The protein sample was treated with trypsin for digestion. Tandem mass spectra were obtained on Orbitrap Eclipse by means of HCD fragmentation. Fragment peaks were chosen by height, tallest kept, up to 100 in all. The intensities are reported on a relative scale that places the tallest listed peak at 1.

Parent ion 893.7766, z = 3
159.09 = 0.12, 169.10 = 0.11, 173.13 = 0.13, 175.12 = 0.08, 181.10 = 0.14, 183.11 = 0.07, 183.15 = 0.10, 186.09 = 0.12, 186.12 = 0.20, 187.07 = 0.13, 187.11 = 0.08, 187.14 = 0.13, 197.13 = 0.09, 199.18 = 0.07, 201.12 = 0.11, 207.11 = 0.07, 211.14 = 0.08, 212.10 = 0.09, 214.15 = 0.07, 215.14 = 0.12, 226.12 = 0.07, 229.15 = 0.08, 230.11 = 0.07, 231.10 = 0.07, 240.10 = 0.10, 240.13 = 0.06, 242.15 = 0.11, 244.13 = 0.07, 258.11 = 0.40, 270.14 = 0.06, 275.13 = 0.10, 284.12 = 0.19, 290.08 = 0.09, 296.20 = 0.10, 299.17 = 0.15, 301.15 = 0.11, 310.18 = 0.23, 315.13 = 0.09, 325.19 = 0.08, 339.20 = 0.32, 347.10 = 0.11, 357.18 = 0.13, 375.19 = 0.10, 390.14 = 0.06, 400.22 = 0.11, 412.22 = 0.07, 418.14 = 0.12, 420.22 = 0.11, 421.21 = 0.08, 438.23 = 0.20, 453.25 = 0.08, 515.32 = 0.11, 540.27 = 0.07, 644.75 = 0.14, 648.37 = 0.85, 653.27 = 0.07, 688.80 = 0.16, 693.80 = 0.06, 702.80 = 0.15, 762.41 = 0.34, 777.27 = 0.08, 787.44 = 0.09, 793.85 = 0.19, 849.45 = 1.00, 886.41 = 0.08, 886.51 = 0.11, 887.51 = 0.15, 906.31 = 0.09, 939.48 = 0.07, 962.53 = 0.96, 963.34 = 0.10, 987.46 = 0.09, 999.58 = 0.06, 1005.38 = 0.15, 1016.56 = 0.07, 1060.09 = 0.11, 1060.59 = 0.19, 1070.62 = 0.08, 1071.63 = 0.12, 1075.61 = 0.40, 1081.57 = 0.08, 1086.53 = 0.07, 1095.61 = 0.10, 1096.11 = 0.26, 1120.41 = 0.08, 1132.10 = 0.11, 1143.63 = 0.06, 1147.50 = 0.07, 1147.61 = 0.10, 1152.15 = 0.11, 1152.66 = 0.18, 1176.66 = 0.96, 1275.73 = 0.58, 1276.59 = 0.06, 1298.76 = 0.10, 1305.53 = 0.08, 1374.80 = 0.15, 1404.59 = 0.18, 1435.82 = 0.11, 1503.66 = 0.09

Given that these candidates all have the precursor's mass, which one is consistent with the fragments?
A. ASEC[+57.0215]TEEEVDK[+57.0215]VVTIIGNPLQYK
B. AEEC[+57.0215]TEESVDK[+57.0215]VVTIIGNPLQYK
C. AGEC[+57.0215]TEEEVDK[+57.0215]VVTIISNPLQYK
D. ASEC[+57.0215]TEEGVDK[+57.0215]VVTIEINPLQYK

C
Matched b and y ions per candidate: 4 for A, 5 for B, 23 for C and 4 for D.

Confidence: good, 85%
What each peak is:
310.18	y_2
438.23	y_3
648.37	y_5
762.41	y_6
849.45	y_7
962.53	y_8
1075.61	y_9
1176.66	y_10
1275.73	y_11
1374.80	y_12
887.51	y_15(2+)
1016.56	y_17(2+)
258.11	b_3
418.14	b_4
777.27	b_7
906.31	b_8
1005.38	b_9
1120.41	b_10
1305.53	b_11
653.27	b_11(2+)
1404.59	b_12
702.80	b_12(2+)
1503.66	b_13
420.22	y_3-H2O
421.21	y_3-NH3
240.10	b_3-H2O
644.75	b_11-NH3(2+)
693.80	b_12-H2O(2+)
793.85	b_14-H2O(2+)
230.11	a_3
390.14	a_4
173.13	internal-VT-CO
183.11	internal-VT-H2O
183.15	internal-PL-CO
187.07	internal-GE
187.14	internal-TI-CO
197.13	internal-TI-H2O
201.12	internal-VT
211.14	internal-PL
212.10	internal-NP
214.15	internal-LQ-CO
215.14	internal-TI
231.10	internal-TE
242.15	internal-LQ
290.08	internal-EC[+57.0215]
301.15	internal-DK[+57.0215]
325.19	internal-NPL
339.20	internal-PLQ
347.10	internal-GEC[+57.0215]
400.22	internal-VDK[+57.0215]
412.22	internal-ISNP
453.25	internal-NPLQ